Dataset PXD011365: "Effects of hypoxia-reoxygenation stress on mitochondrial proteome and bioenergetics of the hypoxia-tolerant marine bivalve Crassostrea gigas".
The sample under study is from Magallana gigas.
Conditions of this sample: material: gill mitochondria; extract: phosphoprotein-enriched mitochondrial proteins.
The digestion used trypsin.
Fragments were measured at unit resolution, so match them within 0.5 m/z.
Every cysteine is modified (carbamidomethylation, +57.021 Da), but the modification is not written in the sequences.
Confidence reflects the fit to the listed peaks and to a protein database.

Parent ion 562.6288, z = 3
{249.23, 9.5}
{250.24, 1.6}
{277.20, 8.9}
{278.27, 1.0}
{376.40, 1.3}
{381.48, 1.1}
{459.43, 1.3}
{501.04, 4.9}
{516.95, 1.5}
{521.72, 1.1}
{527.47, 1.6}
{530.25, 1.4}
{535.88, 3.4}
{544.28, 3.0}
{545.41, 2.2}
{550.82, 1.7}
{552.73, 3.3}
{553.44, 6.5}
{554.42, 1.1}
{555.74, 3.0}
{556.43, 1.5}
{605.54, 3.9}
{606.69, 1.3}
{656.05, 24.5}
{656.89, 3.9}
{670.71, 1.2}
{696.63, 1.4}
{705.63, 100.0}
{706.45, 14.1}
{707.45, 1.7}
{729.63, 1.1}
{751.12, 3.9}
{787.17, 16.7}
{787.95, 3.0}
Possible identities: {"IYVTVYADNKETAAK": "90%"}
Molecular formula: C76H120N18O25 | Error: -1.6 ppm | Explained intensity: 70% | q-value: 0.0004 | Observed mass: 1684.865 Da | Stretches of unproven order: Y6-K15
Fragment assignments:
249.23 → a2
277.20 → b2
555.74 → y10^2
605.54 → y11^2
656.05 → y12^2
705.63 → y13^2
787.17 → y14^2